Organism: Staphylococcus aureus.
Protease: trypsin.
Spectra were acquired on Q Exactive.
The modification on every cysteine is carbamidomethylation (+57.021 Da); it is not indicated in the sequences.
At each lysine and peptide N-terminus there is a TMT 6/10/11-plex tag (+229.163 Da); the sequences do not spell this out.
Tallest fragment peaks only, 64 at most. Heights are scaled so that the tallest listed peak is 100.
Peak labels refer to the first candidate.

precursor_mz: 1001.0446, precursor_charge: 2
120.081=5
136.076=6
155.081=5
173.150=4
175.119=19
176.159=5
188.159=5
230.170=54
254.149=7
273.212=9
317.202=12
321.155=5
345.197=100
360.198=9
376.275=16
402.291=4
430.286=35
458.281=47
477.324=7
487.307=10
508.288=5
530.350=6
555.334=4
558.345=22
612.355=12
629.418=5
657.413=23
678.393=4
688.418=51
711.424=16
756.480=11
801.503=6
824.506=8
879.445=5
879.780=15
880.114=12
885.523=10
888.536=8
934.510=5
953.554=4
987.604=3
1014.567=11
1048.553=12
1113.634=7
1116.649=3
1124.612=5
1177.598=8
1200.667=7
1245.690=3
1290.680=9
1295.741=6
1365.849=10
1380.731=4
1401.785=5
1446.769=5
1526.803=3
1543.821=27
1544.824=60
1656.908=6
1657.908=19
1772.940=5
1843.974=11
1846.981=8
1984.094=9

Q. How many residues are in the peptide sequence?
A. Its length is 17 residues.

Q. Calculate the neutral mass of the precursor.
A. By the relation M = (m/z − 1.00728) × 2, M is 2000.075 Da.

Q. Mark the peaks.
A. 175.12 = y1 +R; 508.29 = y4 +GLY; 678.39 = y6 +GI; 934.51 = y9 +GAQ; 1048.55 = y10 +N; 1177.60 = y11 +E; 1290.68 = y12 +I; 1446.77 = y14 +GV; 1543.82 = y15 +P; 1656.91 = y16 +L; 345.20 = b1 +D; 458.28 = b2 +L; 555.33 = b3 +P; 612.36 = b4 +G; 711.42 = b5 +V; 824.51 = b6 +I; 953.55 = b7 +E; 1124.61 = b9 +NG; 1380.73 = b12 +AQG; 321.16 = y2-NH3; 1526.80 = y15-NH3; 317.20 = a1; 430.29 = a2; 155.08 = internal-PG; 254.15 = internal-PGV; 136.08 = imm(Y); 230.17 = whole tag

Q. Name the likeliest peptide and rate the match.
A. DLPGVIENGAQGIGLYR, probable

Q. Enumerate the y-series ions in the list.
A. y1, y4, y6, y9, y10, y11, y12, y14, y15 and y16.

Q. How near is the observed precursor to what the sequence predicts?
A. m/z calculated: 1001.0520. Resulting error: -7.4 ppm.

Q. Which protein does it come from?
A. Phosphoenolpyruvate-protein phosphotransferase (ptsI, P51183), residues 282 to 298; the same sequence is also encoded elsewhere (other genes: 4).